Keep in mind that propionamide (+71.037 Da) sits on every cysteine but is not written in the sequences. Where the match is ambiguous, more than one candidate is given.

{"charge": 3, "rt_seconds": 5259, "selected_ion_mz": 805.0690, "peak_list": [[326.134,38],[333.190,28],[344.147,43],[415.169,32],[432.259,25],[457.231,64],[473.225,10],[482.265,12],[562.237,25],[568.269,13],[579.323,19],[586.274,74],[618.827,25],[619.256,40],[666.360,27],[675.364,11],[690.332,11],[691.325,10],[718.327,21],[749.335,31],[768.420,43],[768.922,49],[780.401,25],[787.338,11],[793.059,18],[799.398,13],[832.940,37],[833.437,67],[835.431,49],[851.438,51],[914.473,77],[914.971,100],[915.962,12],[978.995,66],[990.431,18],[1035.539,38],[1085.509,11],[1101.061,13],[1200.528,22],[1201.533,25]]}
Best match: (ac)-ATELEYESVLCVKPDVSVYR
ID confidence: strong
Runners-up: n/a
Chemical formula: C107H169N25O36S
Backbone bonds with an ion: 9 of 19
Observed mass: 2412.185 Da
Order not shown by the fragments: A1-E3, S8-V9, C11-V12, P14-R20
Fragment ions: 835.431 y7 | 482.265 y8++ | 618.827 y10++ | 675.364 y11++ | 768.420 y13++ | 832.940 y14++ | 914.473 y15++ | 978.995 y16++ | 1035.539 y17++ | 344.147 b3 | 457.231 b4 | 586.274 b5 | 749.335 b6 | 666.360 y11-H2O++ | 326.134 b3-H2O | 568.269 b5-H2O | 799.398 precursor-NH3+++ | 473.225 internal-TELE | 768.922 y13++ iso1 | 833.437 y14++ iso1 | 914.971 y15++ iso1

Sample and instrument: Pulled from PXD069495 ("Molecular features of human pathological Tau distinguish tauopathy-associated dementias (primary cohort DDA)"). Organism of origin: Homo sapiens. Conditions of this sample: material: cerebral cortex; clinical group: chronic traumatic encephalopathy; extract: sarkosyl-insoluble fraction. For digestion, trypsin was used. These spectra were measured on timsTOF Pro.